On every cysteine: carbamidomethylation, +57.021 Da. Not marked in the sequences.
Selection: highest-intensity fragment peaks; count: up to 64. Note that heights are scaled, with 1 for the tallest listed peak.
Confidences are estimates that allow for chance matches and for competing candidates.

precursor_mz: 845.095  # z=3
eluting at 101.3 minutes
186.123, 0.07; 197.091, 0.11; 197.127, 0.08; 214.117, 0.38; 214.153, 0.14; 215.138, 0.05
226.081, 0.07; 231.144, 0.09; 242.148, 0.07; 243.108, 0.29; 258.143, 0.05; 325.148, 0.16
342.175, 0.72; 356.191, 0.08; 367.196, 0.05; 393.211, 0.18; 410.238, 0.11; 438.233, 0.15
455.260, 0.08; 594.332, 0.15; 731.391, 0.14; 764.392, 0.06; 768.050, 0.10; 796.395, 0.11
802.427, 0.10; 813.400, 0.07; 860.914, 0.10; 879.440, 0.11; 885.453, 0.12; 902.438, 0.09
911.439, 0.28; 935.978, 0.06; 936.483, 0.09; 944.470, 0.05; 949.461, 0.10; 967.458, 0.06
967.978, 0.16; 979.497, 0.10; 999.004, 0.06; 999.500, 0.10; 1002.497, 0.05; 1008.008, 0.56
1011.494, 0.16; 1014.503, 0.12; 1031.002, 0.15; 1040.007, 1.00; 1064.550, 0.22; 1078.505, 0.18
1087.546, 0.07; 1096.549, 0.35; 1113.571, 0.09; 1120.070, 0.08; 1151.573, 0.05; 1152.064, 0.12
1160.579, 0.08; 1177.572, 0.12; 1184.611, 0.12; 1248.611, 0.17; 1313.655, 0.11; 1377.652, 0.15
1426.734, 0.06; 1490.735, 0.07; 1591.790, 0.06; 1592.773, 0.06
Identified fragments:
367.196	y3 +GYK
438.233	y4 +A
594.332	y5 +R
731.391	y6 +H
802.427	y7 +A
949.461	y8 +M(ox)
1078.505	y9 +E
1177.572	y10 +V
1248.611	y11 +A
1377.652	y12 +E
1490.735	y13 +L
1591.790	y14 +T
796.395	y14(2+)
860.914	y15(2+) +E
911.439	y16(2+) +T
967.978	y17(2+) +L
1011.494	y18(2+) +S
1040.007	y19(2+) +G
1096.549	y20(2+) +I
1160.579	y21(2+) +Q
214.117	b2 +VN
342.175	b3 +Q
455.260	b4 +I
1014.503	y9-64
1113.571	y10-64
1184.611	y11-64
1313.655	y12-64
1426.734	y13-64
764.392	y14-64(2+)
879.440	y16-64(2+)
902.438	y16-18(2+)
935.978	y17-64(2+)
979.497	y18-64(2+)
1002.497	y18-18(2+)
1008.008	y19-64(2+)
1031.002	y19-18(2+)
1064.550	y20-64(2+)
1087.546	y20-18(2+)
1151.573	y21-18(2+)
1152.064	y21-17(2+)
197.091	b2-17
325.148	b3-17
186.123	a2
197.127	int LT-18
214.153	int QI-28
215.138	int LT
242.148	int QI
243.108	int NQ
258.143	int IGS
356.191	int NQI
936.483	y17-64(2+) 13C
Candidate sequences:
  VNQIGSLTETLEAVEM(ox)AHRAGYK (prob. 99%)
Mods: oxidation on M16; Monoisotopic mass: 2532.2642 Da; Bonds covered: 19 of 22; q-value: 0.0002; Precursor neutral mass: 2532.263 Da; Residues whose order the peaks leave open: V1-N2, G21-K23

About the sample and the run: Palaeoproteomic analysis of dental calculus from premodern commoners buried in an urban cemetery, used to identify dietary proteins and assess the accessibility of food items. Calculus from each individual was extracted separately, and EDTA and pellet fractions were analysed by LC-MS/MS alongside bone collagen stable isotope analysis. Conditions of this sample: organism: Homo sapiens; material: dental calculus (archaeological). Digestion enzyme: trypsin. Peptides were fragmented with HCD and the spectra were recorded on Q Exactive Plus.